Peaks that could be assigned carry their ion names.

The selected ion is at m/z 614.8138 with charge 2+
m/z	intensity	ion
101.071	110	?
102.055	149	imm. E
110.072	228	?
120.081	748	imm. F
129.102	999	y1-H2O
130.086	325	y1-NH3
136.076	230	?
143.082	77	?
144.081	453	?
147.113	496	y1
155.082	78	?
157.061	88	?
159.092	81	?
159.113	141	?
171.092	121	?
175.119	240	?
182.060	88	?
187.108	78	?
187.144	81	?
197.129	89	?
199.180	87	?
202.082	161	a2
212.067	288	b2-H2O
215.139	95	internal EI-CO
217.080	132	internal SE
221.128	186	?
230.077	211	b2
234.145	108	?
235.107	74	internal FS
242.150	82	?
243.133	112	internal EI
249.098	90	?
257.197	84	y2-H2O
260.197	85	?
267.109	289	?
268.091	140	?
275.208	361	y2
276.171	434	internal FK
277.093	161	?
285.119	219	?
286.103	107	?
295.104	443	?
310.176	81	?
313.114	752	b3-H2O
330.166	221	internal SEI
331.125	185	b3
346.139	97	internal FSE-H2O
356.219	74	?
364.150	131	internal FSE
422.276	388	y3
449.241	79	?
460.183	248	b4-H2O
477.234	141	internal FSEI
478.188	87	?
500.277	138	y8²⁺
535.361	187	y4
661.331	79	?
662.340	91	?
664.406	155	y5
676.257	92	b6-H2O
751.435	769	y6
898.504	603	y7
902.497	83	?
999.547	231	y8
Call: (fo)-NSTFSEIFKK, very likely, 85%
Theoretical neutral mass: 1227.6136 Da
Explained intensity: 65%
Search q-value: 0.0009
Residues the ladder does not order: N1-S2

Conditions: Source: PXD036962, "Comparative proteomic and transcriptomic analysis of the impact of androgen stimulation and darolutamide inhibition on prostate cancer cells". The sample was prepared from Homo sapiens. Sample conditions: strain: VCaP; material: prostate cancer cell line. Proteins were digested with trypsin. How were the spectra acquired? On Q Exactive Plus, using HCD.